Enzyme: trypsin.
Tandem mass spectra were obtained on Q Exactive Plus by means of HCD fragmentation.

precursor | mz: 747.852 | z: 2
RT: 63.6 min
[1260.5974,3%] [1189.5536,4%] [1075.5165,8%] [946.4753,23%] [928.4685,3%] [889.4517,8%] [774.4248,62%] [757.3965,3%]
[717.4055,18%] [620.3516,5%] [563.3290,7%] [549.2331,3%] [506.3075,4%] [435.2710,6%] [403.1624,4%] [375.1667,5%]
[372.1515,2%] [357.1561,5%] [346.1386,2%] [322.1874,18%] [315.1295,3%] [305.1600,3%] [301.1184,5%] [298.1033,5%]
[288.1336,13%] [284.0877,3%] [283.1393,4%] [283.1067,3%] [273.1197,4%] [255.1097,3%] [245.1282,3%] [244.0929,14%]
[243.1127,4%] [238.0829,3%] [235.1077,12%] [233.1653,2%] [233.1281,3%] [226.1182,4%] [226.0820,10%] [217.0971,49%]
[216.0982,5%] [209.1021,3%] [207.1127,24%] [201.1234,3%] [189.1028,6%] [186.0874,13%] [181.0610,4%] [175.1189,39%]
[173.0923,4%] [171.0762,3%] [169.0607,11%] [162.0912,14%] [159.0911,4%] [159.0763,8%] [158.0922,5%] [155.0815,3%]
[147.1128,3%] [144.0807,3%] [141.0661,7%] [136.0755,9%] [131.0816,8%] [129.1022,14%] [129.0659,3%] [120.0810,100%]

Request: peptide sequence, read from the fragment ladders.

The precursor appears at m/z 747.852 with charge 2+; its neutral mass is 1493.689 Da.

y series, read from the C-terminus, starting from water plus a proton (19.018):
y1 175.1189: +156.1011 = R
y2 322.1874: +147.0685 = F
y3 435.2710: +113.0836 = L/I
y4 506.3075: +71.0365 = A
y5 563.3290: +57.0215 = G
y6 620.3516: +57.0226 = G
y7 717.4055: +97.0539 = P
y8 774.4248: +57.0193 = G
y9 889.4517: +115.0269 = D
y10 946.4753: +57.0236 = G
y11 1075.5165: +129.0412 = E
y12 1189.5536: +114.0371 = N
y13 1260.5974: +71.0438 = A
Remainder from the last y ion to MH+: 234.10 = maybe A + Y, or F + S, or H + P; order not shown

b ions read from the N-terminal end; the starting point is a proton (1.007):
b2 235.1077: +234.1004 = maybe A + Y, or F + S, or H + P; order not shown
b? 549.2331: +314.1254 = maybe Q + W; order not shown

These steps get as far as [234.1004 Da]ANEGDGPGGALFR, leaving the gaps open. Mass does not tell L from I, so L stands for either.

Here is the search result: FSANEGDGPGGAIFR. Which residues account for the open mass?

- FS: calculated 234.100, observed 234.1004
Its calculated mass is 1493.690 Da, and the precursor gives 1493.689.

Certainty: 99%
Assignments:
120.0810: F immonium
129.0659: int GA
131.0816: int SA-28
141.0661: int SA-18
155.0815: int GP
158.0922: y1-17
159.0763: int SA
175.1189: y1
186.0874: int AN
207.1127: a2
216.0982: int NE-28
217.0971: b2-18
226.0820: int NE-18
235.1077: b2
244.0929: int NE
255.1097: int SAN-18
273.1197: int SAN
283.1393: int PGGA
288.1336: b3-18
305.1600: y2-17
315.1295: int ANE
322.1874: y2
372.1515: int ANEG
403.1624: b4-17
435.2710: y3
506.3075: y4
549.2331: b5
563.3290: y5
620.3516: y6
717.4055: y7
757.3965: y8-17
774.4248: y8
889.4517: y9
928.4685: y10-18
946.4753: y10
1075.5165: y11
1189.5536: y12
1260.5974: y13